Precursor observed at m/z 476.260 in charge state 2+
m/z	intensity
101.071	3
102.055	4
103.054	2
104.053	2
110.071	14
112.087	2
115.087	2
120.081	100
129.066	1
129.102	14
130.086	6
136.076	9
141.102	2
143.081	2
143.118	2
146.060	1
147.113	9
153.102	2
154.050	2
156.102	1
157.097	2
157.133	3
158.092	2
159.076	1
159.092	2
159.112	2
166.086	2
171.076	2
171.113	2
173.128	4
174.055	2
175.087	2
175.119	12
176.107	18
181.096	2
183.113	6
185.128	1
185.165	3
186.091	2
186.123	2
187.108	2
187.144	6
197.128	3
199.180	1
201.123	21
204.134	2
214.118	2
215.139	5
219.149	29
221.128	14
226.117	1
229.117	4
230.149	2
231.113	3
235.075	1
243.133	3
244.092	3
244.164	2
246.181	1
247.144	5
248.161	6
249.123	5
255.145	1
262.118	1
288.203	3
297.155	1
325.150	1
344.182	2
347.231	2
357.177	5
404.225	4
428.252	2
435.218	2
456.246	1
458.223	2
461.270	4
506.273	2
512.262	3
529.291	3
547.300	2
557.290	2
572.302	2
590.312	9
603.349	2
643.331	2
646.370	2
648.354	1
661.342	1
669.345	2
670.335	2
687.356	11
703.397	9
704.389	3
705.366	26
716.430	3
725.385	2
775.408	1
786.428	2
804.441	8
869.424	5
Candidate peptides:
1) FTIENVTK | 0.99
PTMs: none | Calculated mass: 950.5073 Da | Intensity explained: 41% | Cleavages seen: 7 of 7 | Protein match: RNA-binding protein pno1 (l(1)G0004, Q9VR89) | Protein positions: 180-187 | Organism: Drosophila melanogaster | Residues whose order the peaks leave open: none
Assignments: {"y1": 147.11, "y2": 248.16, "y3": 347.23, "y4": 461.27, "y5": 590.31, "y6": 703.40, "y7": 804.44, "b2": 249.12, "y1-H2O": 129.10, "y1-NH3": 130.09, "y2-H2O": 230.15, "y5-H2O": 572.30, "y7-H2O": 786.43, "b2-H2O": 231.11, "a2": 221.13, "internal TIE": 344.18, "internal IEN": 357.18, "internal IENV": 456.25, "internal TIEN": 458.22, "imm(E)": 102.06, "imm(F)": 120.08}

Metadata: The sample comes from Drosophila melanogaster. Protein cleavage by trypsin. The measurements used Q Exactive as the mass spectrometer and HCD for fragmentation.